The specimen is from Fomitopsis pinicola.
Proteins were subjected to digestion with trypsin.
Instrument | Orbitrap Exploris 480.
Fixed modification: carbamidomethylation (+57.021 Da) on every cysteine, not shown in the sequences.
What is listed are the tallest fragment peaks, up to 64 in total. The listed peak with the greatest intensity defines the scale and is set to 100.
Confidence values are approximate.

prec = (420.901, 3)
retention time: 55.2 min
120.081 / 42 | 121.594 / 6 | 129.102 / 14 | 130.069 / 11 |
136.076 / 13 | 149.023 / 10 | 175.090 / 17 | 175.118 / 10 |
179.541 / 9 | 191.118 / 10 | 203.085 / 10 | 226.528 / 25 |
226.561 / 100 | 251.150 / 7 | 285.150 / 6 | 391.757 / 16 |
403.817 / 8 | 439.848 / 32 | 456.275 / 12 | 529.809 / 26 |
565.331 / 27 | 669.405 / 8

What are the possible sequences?
MAFEIALGRPR
Probability correct: 0.99
Alternatives: n/a

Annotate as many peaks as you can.
120.081: imm F
565.331: y10++
529.809: y9++
175.090: a2
391.757: y7++
456.275: y8++
203.085: b2
175.118: y1
669.405: y6

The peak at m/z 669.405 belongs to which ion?
m/z 669.405 is y6: the last 6 residues (ALGRPR), charge 1+.

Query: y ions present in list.
y1, y6, y7, y8, y9 and y10.

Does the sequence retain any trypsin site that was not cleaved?
The peptide contains none.

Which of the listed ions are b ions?
b2.